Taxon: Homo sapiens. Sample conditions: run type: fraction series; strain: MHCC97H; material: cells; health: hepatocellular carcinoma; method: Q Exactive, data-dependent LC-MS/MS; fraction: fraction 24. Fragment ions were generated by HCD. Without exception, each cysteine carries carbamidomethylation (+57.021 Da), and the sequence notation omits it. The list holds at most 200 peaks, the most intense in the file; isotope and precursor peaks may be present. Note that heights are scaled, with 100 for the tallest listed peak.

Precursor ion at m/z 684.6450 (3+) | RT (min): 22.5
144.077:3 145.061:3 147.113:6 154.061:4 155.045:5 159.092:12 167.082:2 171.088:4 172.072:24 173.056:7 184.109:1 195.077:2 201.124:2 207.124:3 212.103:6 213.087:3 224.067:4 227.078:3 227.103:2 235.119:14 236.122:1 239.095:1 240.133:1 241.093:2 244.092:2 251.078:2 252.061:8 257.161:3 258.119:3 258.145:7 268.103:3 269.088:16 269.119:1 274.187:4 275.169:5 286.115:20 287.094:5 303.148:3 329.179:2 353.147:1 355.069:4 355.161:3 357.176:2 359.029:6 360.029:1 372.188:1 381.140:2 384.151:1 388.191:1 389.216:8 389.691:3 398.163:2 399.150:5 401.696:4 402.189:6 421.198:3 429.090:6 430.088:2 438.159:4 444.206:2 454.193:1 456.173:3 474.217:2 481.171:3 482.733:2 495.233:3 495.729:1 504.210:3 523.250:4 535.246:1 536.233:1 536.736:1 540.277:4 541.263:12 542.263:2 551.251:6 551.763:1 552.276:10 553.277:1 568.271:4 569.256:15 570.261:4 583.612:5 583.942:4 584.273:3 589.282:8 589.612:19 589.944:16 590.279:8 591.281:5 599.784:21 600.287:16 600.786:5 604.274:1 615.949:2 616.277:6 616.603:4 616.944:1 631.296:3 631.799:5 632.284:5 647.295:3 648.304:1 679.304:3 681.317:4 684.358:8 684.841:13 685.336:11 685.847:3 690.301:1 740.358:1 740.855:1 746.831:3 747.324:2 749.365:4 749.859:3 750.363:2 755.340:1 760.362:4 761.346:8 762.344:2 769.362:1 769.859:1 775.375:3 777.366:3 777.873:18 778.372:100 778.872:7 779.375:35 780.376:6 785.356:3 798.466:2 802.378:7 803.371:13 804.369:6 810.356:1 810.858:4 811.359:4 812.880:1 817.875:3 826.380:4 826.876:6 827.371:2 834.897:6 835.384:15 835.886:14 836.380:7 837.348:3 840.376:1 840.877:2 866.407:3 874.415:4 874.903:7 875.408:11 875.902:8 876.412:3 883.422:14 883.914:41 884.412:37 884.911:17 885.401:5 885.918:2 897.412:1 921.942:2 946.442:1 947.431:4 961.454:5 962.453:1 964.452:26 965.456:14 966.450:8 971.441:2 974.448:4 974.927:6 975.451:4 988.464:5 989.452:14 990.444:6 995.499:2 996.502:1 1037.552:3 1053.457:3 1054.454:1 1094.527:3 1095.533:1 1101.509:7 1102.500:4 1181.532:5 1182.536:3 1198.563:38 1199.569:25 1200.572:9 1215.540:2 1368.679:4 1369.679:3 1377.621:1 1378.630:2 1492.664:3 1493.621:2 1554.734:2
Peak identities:
m/z 147.113: y1 +K
m/z 275.169: y2 +Q
m/z 389.216: y3 +N
m/z 552.276: y4 +Y
m/z 681.317: y5 +E
m/z 778.372: y6 +P
m/z 389.691: y6^2+
m/z 964.452: y7 +W
m/z 482.733: y7^2+
m/z 1101.509: y8 +H
m/z 551.251: y8^2+
m/z 1198.563: y9 +P
m/z 599.784: y9^2+
m/z 1368.679: y11 +GL
m/z 749.365: y12^2+ +E
m/z 1554.734: y13 +G
m/z 777.873: y13^2+
m/z 835.384: y14^2+ +N[Deamidated]
m/z 883.914: y15^2+ +P
m/z 589.612: y15^3+
m/z 172.072: b2 +NG
m/z 286.115: b3 +N
m/z 257.161: y2-H2O
m/z 258.145: y2-NH3
m/z 372.188: y3-NH3
m/z 535.246: y4-NH3
m/z 760.362: y6-H2O
m/z 761.346: y6-NH3
m/z 946.442: y7-H2O
m/z 947.431: y7-NH3
m/z 474.217: y7-NH3^2+
m/z 1181.532: y9-NH3
m/z 740.358: y12-H2O^2+
m/z 740.855: y12-NH3^2+
m/z 769.362: y13-NH3^2+
m/z 826.380: y14-H2O^2+
m/z 826.876: y14-NH3^2+
m/z 874.903: y15-H2O^2+
m/z 875.408: y15-NH3^2+
m/z 154.061: b2-H2O
m/z 155.045: b2-NH3
m/z 268.103: b3-H2O
m/z 269.088: b3-NH3
m/z 481.171: b5-NH3
m/z 837.348: b9-NH3
m/z 536.233: b11-NH3^2+
m/z 144.077: a2
m/z 258.119: a3
m/z 145.061: internal-N[Deamidated]G-CO
m/z 173.056: internal-N[Deamidated]G
m/z 184.109: internal-NP-CO
m/z 207.124: internal-PH-CO
m/z 212.103: internal-NP
m/z 213.087: internal-PN[Deamidated]
m/z 227.103: internal-PE
m/z 235.119: internal-PH
m/z 244.092: internal-GEG
m/z 357.176: internal-GEGL
m/z 384.151: internal-GNPN[Deamidated]
m/z 399.150: internal-PN[Deamidated]GE
m/z 421.198: internal-PHW
m/z 456.173: internal-PN[Deamidated]GEG
m/z 504.210: internal-PEYN
m/z 569.256: internal-PN[Deamidated]GEGL
m/z 647.295: internal-PHWPE
m/z 810.356: internal-PHWPEY
m/z 159.092: Imm-W
m/z 236.122: internal-PH M+1
m/z 536.736: b11-NH3^2+ M+1
m/z 553.277: y4 M+1
m/z 570.261: internal-PN[Deamidated]GEGL M+1
m/z 589.944: y15^3+ M+1
m/z 590.279: y15^3+ M+2
m/z 600.287: y9^2+ M+1
m/z 600.786: y9^2+ M+2
m/z 648.304: internal-PHWPE M+1
m/z 762.344: y6-NH3 M+1
m/z 769.859: y13-NH3^2+ M+1
m/z 779.375: y6 M+1
m/z 780.376: y6 M+2
m/z 827.371: y14-NH3^2+ M+1
m/z 835.886: y14^2+ M+1
m/z 836.380: y14^2+ M+2
m/z 875.902: y15-NH3^2+ M+1
m/z 884.412: y15^2+ M+1
m/z 884.911: y15^2+ M+2
m/z 965.456: y7 M+1
m/z 1182.536: y9-NH3 M+1
m/z 1199.569: y9 M+1
m/z 1200.572: y9 M+2
m/z 1369.679: y11 M+1
Possible peptides:
* NGNPN[Deamidated]GEGLPHWPEYNQK (99%)
Modifications: deamidation on N5
Chemical formula: C90H126N26O30
Monoisotopic mass: 2050.9133 Da
Neutral mass: 2050.913 Da